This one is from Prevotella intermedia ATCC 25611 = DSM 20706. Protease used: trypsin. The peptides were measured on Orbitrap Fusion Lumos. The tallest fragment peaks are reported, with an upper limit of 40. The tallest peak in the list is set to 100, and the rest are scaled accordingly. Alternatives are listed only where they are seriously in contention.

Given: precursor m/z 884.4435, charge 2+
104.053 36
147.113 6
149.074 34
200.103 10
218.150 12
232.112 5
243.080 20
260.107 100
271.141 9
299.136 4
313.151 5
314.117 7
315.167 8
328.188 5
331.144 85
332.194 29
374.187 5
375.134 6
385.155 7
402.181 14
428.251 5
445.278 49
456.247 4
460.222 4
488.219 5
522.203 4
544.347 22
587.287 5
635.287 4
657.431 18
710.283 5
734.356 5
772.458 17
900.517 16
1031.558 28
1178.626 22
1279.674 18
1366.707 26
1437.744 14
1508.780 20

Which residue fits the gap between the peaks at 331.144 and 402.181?
Measured gap 71.037 versus residue mass 71.037: a match to alanine (A).

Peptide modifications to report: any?
None.

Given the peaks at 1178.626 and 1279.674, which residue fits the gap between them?
The peaks are 101.048 apart, matching threonine (T) with residue mass 101.048.

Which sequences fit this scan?
MQAASTFMQDLVLNAK (confidence 0.99)

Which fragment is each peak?
ion	m/z
y1	147.11
y2	218.15
y3	332.19
y4	445.28
y5	544.35
y6	657.43
y7	772.46
y8	900.52
y9	1031.56
y10	1178.63
y11	1279.67
y12	1366.71
y13	1437.74
y14	1508.78
b2	260.11
b3	331.14
b4	402.18
y3-NH3	315.17
y4-NH3	428.25
b2-NH3	243.08
b3-NH3	314.12
b4-NH3	385.16
a2	232.11
a4	374.19
int. QA	200.10
int. QAA	271.14
int. DLV	328.19
int. MQD	375.13
int. QDLV	456.25
int. MQDL	488.22
int. FMQD	522.20
immonium M	104.05